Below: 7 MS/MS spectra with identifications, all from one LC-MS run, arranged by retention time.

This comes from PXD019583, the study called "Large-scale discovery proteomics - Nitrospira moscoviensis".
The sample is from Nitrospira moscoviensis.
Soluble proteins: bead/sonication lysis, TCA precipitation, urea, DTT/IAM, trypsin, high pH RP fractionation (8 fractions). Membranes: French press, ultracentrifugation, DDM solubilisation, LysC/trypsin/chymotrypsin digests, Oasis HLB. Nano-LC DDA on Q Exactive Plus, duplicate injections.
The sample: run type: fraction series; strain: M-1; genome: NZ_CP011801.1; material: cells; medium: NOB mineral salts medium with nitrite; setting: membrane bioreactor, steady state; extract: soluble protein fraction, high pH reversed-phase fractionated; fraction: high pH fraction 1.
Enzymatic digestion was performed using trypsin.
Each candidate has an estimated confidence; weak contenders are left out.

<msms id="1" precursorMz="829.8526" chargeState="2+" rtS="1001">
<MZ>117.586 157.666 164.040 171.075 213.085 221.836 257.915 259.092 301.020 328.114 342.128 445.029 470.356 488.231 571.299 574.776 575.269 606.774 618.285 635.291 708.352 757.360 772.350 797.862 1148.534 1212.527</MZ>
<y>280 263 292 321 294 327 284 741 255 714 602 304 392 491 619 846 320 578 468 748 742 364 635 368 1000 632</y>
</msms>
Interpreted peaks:
1148.534  y11-CH4SO
574.776  y11-CH4SO 2+
635.291  y6
708.352  y7-CH4SO
259.092  b2
328.114  internal PDD
772.350  y7
342.128  b3-H2O
606.774  y11 2+
797.862  precursor-CH4SO 2+
Ranked matches:
  EETSPDDIHGM[+15.9949]NAAR, probable
Modifications: oxidation on M11; Intensity explained: 54%

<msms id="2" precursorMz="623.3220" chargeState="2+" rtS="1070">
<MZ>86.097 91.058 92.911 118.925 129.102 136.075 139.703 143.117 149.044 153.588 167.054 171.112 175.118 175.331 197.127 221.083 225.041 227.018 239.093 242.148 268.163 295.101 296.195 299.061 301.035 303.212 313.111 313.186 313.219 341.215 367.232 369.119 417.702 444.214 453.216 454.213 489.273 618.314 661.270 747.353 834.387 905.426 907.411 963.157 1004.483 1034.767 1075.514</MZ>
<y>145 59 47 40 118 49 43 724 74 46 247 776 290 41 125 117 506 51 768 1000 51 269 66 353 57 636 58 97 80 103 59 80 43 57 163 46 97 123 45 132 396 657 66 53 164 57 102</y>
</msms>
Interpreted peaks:
242.148  b3
171.112  b2
143.117  a2
905.426  y8
303.212  y2
834.387  y7
175.118  y1
1004.483  y9
453.216  y8 2+
86.097  imm. L/I
747.353  y6
618.314  y5
341.215  b4
1075.514  y10
489.273  y4
313.219  a4
444.214  y8-H2O 2+
417.702  y7 2+
Ranked matches:
  GLAVASEEADKR, secure
Modifications: none; Intensity explained: 61%

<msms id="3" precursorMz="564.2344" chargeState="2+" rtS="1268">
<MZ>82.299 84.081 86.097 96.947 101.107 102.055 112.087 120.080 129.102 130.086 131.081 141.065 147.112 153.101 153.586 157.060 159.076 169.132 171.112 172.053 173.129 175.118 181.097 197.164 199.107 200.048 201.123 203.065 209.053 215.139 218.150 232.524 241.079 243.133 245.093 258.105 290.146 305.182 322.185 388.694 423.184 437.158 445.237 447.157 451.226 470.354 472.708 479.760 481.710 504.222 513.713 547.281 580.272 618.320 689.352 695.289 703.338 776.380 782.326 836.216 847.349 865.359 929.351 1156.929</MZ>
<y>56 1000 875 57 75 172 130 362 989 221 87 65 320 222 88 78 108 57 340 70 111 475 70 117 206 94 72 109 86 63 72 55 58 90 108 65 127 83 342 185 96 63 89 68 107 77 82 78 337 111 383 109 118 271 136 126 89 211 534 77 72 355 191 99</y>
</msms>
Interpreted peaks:
782.326  y6
175.118  y1
513.713  y8 2+
120.080  imm. F
865.359  y7-CH4SO
322.185  y2
171.112  a2
481.710  y8-CH4SO 2+
199.107  b2
929.351  y7
102.055  imm. E
112.087  imm. R-NH3
695.289  y5
580.272  y4
451.226  y3
181.097  b2-H2O
Ranked matches:
  TPM[+15.9949]SDEEFR, secure
Modifications: oxidation on M3; Intensity explained: 36%

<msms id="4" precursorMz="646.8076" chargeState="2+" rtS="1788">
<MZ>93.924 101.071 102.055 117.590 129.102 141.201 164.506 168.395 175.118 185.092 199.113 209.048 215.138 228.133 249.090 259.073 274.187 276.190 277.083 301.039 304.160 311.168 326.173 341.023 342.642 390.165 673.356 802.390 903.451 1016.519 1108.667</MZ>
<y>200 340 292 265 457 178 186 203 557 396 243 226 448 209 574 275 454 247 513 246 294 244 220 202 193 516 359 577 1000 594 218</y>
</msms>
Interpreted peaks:
903.451  y7
1016.519  y8
802.390  y6
249.090  a2
175.118  y1
390.165  b3
277.083  b2
215.138  internal LT
673.356  y5
101.071  imm. Q
304.160  y2
102.055  imm. E
259.073  b2-H2O
Ranked matches:
  M[+15.9949]ELTEQQIER, secure
Modifications: oxidation on M1; Intensity explained: 58%

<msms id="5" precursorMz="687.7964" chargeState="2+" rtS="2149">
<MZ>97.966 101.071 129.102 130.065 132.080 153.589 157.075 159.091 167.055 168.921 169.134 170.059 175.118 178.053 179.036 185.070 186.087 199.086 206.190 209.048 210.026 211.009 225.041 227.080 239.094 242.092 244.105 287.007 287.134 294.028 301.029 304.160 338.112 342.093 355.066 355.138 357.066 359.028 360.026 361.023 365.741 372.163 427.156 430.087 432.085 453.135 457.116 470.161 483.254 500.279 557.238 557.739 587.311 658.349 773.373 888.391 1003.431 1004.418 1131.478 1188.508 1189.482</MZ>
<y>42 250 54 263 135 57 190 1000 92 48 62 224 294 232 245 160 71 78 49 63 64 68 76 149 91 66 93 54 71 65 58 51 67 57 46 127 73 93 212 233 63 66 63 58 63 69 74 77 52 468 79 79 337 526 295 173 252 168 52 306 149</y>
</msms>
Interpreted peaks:
159.091  imm. W
658.349  y6
500.279  y4
587.311  y5
1188.508  y11
773.373  y7
175.118  y1
1003.431  y9
101.071  imm. Q
888.391  y8
355.138  b3-NH3
244.105  b2
557.739  y10-NH3 2+
557.238  y10-H2O 2+
470.161  b4-NH3
287.134  y2-NH3
186.087  internal GQ
372.163  b3
483.254  y4-NH3
1131.478  y10
304.160  y2
Ranked matches:
  WGQDDDASPVER, secure
Modifications: none; Intensity explained: 53%

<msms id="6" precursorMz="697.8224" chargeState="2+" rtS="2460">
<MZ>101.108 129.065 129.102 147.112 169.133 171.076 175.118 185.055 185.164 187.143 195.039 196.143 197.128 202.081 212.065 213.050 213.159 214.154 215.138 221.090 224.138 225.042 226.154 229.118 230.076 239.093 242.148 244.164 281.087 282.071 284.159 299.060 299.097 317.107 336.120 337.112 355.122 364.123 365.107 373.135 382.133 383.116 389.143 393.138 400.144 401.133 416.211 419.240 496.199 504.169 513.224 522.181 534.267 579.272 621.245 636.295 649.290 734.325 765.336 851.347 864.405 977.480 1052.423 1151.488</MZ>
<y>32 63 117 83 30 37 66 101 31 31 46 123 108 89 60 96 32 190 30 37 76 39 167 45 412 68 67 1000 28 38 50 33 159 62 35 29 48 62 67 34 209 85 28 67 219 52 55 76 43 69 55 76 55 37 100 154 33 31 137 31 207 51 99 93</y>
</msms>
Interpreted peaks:
244.164  y2
230.076  b2
400.144  b4-H2O
864.405  y8
226.154  y2-H2O
299.097  b3-H2O
636.295  y6
765.336  y7
129.102  y1-H2O
197.128  internal TI-H2O
213.050  b2-NH3
1151.488  b11
202.081  a2
147.112  y1
393.138  internal GYGD
317.107  b3
212.065  b2-H2O
416.211  y4
513.224  b5-H2O
977.480  y9
229.118  internal VE
221.090  internal GY
579.272  y5
336.120  internal YGD
213.159  internal IV
101.108  imm. K
187.143  internal TI-CO
185.164  internal IV-CO
215.138  internal TI
Ranked matches:
  DNSTIVEGYGDPK, secure
Modifications: none; Intensity explained: 62%

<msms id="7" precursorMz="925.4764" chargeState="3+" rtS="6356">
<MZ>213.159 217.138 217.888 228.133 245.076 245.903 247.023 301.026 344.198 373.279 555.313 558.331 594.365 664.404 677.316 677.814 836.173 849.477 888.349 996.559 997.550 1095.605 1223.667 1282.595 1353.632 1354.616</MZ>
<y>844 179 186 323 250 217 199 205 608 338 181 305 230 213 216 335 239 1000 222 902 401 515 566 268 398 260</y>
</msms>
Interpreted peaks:
849.477  y9
996.559  y10
213.159  b2
344.198  b3
1223.667  y13
1095.605  y11
1353.632  b12
373.279  y3
228.133  internal VGA
558.331  b5
1282.595  b11
245.076  internal DE
664.404  y6
Ranked matches:
  VLMLTSYTDEEAVVGAVFGGAAGYLLK, probable
Modifications: none; Intensity explained: 68%